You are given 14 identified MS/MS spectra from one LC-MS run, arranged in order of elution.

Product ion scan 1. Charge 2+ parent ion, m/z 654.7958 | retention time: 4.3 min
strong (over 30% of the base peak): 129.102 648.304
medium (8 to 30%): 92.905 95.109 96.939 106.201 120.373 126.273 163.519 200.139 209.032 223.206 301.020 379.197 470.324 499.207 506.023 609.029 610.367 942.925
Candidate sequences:
- AKEANM(+15.99)PGDTMK: probable
Ions assigned: 379.197 -> y3, 648.304 -> y6, 200.139 -> b2, 129.102 -> y1-18

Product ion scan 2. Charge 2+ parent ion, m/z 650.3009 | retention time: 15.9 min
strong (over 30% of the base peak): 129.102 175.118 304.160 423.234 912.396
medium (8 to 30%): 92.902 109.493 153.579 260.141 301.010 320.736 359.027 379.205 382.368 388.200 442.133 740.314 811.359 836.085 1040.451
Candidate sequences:
- MKQTAFSSDER: confident
Ions assigned: 175.118 -> y1, 304.160 -> y2, 740.314 -> y6, 811.359 -> y7, 912.396 -> y8, 1040.451 -> y9, 260.141 -> b2, 388.200 -> b3

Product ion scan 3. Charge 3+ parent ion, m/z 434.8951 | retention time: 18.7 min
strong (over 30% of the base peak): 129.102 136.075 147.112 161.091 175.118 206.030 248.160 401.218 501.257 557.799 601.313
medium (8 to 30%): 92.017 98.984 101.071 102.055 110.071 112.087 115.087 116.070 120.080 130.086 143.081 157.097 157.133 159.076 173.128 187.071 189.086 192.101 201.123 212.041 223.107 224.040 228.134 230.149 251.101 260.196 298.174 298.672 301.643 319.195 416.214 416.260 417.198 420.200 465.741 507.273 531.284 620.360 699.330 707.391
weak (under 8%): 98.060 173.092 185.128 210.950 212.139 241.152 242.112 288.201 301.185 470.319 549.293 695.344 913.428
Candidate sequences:
- TSLAENRDLQR: confident
Ions assigned: 175.118 -> y1, 416.260 -> y3, 531.284 -> y4, 401.218 -> y6^2, 465.741 -> y7^2, 501.257 -> y8^2, 557.799 -> y9^2, 601.313 -> y10^2, 189.086 -> b2, 161.091 -> a2, 101.071 -> Imm-Q, 102.055 -> Imm-E, 112.087 -> Imm-R-17
Likely also present: YSISTTAK (2+), giving 147.112 -> y1, 251.101 -> b2, 319.195 -> y3, 507.273 -> y5, 620.360 -> y6, 707.391 -> y7

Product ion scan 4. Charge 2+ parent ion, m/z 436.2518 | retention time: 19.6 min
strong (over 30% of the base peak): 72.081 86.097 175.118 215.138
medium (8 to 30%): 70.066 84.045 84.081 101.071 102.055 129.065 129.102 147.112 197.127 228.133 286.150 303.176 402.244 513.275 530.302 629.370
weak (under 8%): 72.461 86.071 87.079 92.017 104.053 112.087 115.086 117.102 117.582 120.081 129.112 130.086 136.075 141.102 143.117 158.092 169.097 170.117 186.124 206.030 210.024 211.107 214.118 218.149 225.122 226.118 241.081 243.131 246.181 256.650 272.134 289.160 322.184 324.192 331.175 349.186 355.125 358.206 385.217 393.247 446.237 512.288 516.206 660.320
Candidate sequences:
- EIVQVQR: confident
Ions assigned: 175.118 -> y1, 303.176 -> y2, 402.244 -> y3, 530.302 -> y4, 629.370 -> y5, 243.131 -> b2, 158.092 -> y1-17, 286.150 -> y2-17, 385.217 -> y3-17, 512.288 -> y4-18, 513.275 -> y4-17, 225.122 -> b2-18, 324.192 -> b3-18, 102.055 -> a1, 215.138 -> a2, 228.133 -> VQ internal, 72.081 -> Imm-V, 84.045 -> Imm-E-18, 86.097 -> Imm-L/I, 101.071 -> Imm-Q, 112.087 -> Imm-R-17, 129.112 -> Imm-R

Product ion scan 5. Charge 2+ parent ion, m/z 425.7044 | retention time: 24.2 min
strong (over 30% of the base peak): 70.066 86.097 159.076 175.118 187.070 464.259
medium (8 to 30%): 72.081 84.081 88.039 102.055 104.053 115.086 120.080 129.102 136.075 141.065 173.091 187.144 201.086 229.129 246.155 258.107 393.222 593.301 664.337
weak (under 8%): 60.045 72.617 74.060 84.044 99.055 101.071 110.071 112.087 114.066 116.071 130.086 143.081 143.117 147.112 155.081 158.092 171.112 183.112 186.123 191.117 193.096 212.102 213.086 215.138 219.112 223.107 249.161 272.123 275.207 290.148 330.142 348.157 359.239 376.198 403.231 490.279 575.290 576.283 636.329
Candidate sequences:
- DAAEAFAR: confident
Ions assigned: 175.118 -> y1, 246.155 -> y2, 393.222 -> y3, 464.259 -> y4, 593.301 -> y5, 664.337 -> y6, 187.070 -> b2, 258.107 -> b3, 158.092 -> y1-17, 229.129 -> y2-17, 376.198 -> y3-17, 575.290 -> y5-18, 88.039 -> a1, 159.076 -> a2, 115.086 -> AA-28 internal, 143.081 -> AA internal, 173.091 -> AE-28 internal, 191.117 -> AF-28 internal, 201.086 -> AE internal, 219.112 -> AF internal, 272.123 -> AAE internal, 290.148 -> AFA internal, 330.142 -> EAF-18 internal, 348.157 -> EAF internal, 84.044 -> Imm-E-18, 102.055 -> Imm-E, 112.087 -> Imm-R-17, 120.080 -> Imm-F

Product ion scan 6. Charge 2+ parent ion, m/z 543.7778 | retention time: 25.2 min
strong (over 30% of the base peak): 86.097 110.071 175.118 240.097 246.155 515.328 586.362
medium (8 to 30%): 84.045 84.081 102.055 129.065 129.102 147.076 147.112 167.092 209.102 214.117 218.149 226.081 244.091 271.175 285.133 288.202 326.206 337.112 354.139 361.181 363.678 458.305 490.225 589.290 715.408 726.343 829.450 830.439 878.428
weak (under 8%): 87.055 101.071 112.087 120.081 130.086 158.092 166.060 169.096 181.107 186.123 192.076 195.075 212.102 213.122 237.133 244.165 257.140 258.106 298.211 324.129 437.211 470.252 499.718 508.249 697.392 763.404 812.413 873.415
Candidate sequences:
- EQNEAGGILR: confident
Ions assigned: 175.118 -> y1, 288.202 -> y2, 458.305 -> y4, 515.328 -> y5, 586.362 -> y6, 715.408 -> y7, 829.450 -> y8, 258.106 -> b2, 158.092 -> y1-17, 271.175 -> y2-17, 697.392 -> y7-18, 812.413 -> y8-17, 470.252 -> y9-18^2, 240.097 -> b2-18, 354.139 -> b3-18, 102.055 -> a1, 84.045 -> Imm-E-18, 86.097 -> Imm-L/I, 87.055 -> Imm-N, 101.071 -> Imm-Q, 112.087 -> Imm-R-17
Likely also present: AHDIEQFAR (2+), giving 209.102 -> b2, 246.155 -> y2, 324.129 -> b3, 437.211 -> b4, 763.404 -> y6, 878.428 -> y7

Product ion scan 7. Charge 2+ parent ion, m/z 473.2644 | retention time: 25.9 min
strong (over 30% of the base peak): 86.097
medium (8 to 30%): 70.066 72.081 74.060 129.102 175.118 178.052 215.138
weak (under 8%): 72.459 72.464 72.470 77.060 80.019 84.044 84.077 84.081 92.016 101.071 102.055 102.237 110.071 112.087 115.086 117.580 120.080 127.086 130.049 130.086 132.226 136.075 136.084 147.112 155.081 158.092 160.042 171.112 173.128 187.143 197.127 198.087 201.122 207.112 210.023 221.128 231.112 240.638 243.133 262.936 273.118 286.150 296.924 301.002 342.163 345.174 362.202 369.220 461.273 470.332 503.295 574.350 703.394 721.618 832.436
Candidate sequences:
- LEELVNTK: confident
Ions assigned: 147.112 -> y1, 362.202 -> y3, 461.273 -> y4, 574.350 -> y5, 703.394 -> y6, 832.436 -> y7, 243.133 -> b2, 129.102 -> y1-18, 130.086 -> y1-17, 345.174 -> y3-17, 215.138 -> a2, 72.081 -> Imm-V, 74.060 -> Imm-T, 84.044 -> Imm-E-18, 84.081 -> Imm-K-17, 86.097 -> Imm-L/I, 102.055 -> Imm-E

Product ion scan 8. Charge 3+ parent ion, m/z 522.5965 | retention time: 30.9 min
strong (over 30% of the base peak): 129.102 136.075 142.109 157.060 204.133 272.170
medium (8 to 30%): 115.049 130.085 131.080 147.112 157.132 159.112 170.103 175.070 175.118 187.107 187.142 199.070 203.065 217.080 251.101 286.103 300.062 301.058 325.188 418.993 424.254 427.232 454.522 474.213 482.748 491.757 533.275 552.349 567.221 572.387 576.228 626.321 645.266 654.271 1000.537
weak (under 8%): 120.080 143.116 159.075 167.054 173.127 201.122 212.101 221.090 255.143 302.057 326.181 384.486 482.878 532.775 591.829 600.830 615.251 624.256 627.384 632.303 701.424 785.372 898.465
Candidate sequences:
- VSESVSM(+15.99)EEGIVKR: probable
Ions assigned: 175.118 -> y1, 572.387 -> y5, 701.424 -> y6, 532.775 -> y9^2, 187.107 -> b2, 1000.537 -> y9-64, 159.112 -> a2, 533.275 -> y9^2 iso1

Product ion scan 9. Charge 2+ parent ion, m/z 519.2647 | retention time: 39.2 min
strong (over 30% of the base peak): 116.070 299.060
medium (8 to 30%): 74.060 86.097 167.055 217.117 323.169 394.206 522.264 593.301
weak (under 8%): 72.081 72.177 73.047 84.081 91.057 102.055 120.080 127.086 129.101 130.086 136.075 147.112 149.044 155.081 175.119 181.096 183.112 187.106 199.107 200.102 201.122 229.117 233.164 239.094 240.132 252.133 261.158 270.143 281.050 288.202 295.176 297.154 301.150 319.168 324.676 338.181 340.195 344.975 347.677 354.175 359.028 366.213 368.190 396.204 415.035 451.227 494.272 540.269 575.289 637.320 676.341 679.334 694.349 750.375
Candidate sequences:
- LDPGPAAGAATP: probable
Ions assigned: 116.070 -> y1, 217.117 -> y2, 229.117 -> b2, 679.334 -> b8, 750.375 -> b9, 199.107 -> y2-18, 270.143 -> y3-18, 694.349 -> y9-18, 201.122 -> a2, 200.102 -> AAG internal, 240.132 -> PAA internal, 252.133 -> PGP internal, 297.154 -> GPAA internal, 301.150 -> GAAT internal, 323.169 -> PGPA internal, 368.190 -> PAAGA internal, 394.206 -> PGPAA internal, 451.227 -> PGPAAG internal, 74.060 -> Imm-T, 86.097 -> Imm-L/I

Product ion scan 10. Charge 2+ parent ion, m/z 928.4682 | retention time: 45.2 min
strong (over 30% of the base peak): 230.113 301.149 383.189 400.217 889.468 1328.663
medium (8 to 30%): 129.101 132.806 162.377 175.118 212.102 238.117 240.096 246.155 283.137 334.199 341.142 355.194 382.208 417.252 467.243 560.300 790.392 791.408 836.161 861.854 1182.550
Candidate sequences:
- QTAVQPDGAVVTEEANVK: probable
Ions assigned: 560.300 -> y5, 790.392 -> y7, 1328.663 -> y13, 230.113 -> b2, 301.149 -> b3, 400.217 -> b4, 129.101 -> y1-18, 212.102 -> b2-18, 283.137 -> b3-18, 382.208 -> b4-18, 383.189 -> b4-17, 341.142 -> QPD internal

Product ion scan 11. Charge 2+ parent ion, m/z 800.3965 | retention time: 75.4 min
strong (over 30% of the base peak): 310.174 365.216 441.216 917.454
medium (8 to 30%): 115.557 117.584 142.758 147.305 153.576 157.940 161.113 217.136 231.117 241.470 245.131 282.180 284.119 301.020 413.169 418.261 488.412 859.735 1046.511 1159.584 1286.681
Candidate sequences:
- (-17.03)-QVVMLEPDAESTAVK: probable
Ions assigned: 418.261 -> y4, 917.454 -> y9, 1046.511 -> y10, 1159.584 -> y11, 310.174 -> b3, 441.216 -> b4, 282.180 -> a3, 217.136 -> ML-28 internal, 231.117 -> VM internal, 245.131 -> ML internal, 413.169 -> EPDA internal

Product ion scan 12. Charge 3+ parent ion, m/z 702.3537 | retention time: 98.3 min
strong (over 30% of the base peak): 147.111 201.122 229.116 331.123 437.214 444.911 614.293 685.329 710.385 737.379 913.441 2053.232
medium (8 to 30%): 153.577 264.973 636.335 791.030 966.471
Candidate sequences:
- LSFEHALDIGGDLTDNFIK: probable
Ions assigned: 147.111 -> y1, 636.335 -> y5, 737.379 -> y6, 201.122 -> b2, 614.293 -> b5, 685.329 -> b6, 913.441 -> b8, 229.116 -> LD internal, 331.123 -> TDN internal, 437.214 -> HALD internal

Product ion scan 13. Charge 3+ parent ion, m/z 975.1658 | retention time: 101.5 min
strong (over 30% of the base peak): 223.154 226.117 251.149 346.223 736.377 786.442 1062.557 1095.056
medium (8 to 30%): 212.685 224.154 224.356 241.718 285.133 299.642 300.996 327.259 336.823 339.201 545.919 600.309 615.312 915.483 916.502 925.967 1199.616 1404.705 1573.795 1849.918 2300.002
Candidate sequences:
- HLLGWEPQIFEGLGFHFEPSSIAGVR: probable
Ions assigned: 786.442 -> y8, 915.483 -> y9, 1062.557 -> y10, 1199.616 -> y11, 600.309 -> y11^2, 1573.795 -> y15, 1849.918 -> y17, 251.149 -> b2, 736.377 -> b6, 346.223 -> b3-18, 223.154 -> a2, 226.117 -> PQ internal, 285.133 -> FH internal, 339.201 -> PQI internal, 615.312 -> PQIFE internal

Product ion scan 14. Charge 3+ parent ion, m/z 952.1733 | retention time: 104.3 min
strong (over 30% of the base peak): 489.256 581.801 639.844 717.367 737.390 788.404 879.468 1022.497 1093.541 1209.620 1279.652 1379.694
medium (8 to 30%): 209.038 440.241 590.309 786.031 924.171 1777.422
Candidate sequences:
- ISHSQIAAAVSNVVVVSVAAYALDAGWR: probable
Ions assigned: 489.256 -> y4, 717.367 -> y6, 788.404 -> y7, 1022.497 -> y9, 1093.541 -> y10, 1279.652 -> y12, 737.390 -> b7, 879.468 -> b9, 440.241 -> b9^2, 590.309 -> b12^2, 639.844 -> b13^2, 581.801 -> b12-17^2

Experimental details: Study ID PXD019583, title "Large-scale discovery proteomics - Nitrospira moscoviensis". The analysed material came from Nitrospira moscoviensis. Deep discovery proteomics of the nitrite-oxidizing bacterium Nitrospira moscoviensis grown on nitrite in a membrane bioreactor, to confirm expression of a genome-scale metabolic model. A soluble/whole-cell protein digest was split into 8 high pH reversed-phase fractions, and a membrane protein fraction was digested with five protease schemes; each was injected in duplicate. Sample conditions: run type: fraction series; strain: M-1; genome: NZ_CP011801.1; material: cells; medium: NOB mineral salts medium with nitrite; setting: membrane bioreactor, steady state; extract: soluble protein fraction, high pH reversed-phase fractionated; fraction: high pH fraction 2. Proteolysis was carried out with trypsin. Mass spectrometer used: Q Exactive.